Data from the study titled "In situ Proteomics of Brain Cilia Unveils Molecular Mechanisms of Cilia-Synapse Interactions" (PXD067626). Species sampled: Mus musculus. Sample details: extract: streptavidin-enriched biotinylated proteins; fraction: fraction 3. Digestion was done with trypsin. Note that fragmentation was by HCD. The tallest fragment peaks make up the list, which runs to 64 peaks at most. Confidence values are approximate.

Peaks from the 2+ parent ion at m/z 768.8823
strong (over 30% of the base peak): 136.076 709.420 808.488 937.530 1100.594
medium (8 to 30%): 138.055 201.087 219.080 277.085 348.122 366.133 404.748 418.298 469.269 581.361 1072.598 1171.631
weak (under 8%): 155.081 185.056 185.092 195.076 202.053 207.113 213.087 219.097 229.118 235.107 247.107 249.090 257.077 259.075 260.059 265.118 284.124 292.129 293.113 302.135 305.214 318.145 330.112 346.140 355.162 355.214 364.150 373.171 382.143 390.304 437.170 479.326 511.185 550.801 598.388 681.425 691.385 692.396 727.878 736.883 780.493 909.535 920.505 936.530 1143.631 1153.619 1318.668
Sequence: [TMTpro]-LYQVEYAM[Oxidation]EA (very strong, 99%)
Mods: a TMTpro tag on the N-terminus and oxidation on M8
Chemical formula: C63[13C]7H106N12[15N]2O22S
Intensity explained: 83%
Bonds covered: 8 of 9
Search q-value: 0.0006
Source protein: Proteasome subunit alpha type-4 (Psma4, Q9R1P0)
Residues: 18-27
Observed mass: 1535.750 Da
Order taken from the database: E9-A10
Fragment matches: 136.076 Y immonium | 201.087 y2-H2O | 207.113 internal YA-CO | 219.080 internal AM[Oxidation] | 219.097 y2 | 229.118 internal VE | 235.107 internal YA | 249.090 internal M[Oxidation]E-CO | 259.075 internal M[Oxidation]E-H2O | 265.118 internal EY-CO | 277.085 internal M[Oxidation]E | 292.129 internal YQ | 293.113 internal EY | 302.135 y3-CH4SO | 305.214 tag ion | 346.140 internal EYA-H2O | 348.122 y3-H2O | 364.150 internal EYA | 366.133 y3 | 373.171 y4-CH4SO | 382.143 internal YAM[Oxidation] | 390.304 a1 | 418.298 b1 | 437.170 y4 | 511.185 internal EYAM[Oxidation] | 581.361 b2 | 681.425 a3 | 692.396 b3-NH3 | 709.420 b3 | 736.883 parent-CH4SO^2+ | 780.493 a4 | 808.488 b4 | 909.535 a5 | 920.505 b5-NH3 | 937.530 b5 | 1072.598 a6 | 1100.594 b6 | 1143.631 a7 | 1153.619 b7-H2O | 1171.631 b7 | 1318.668 b8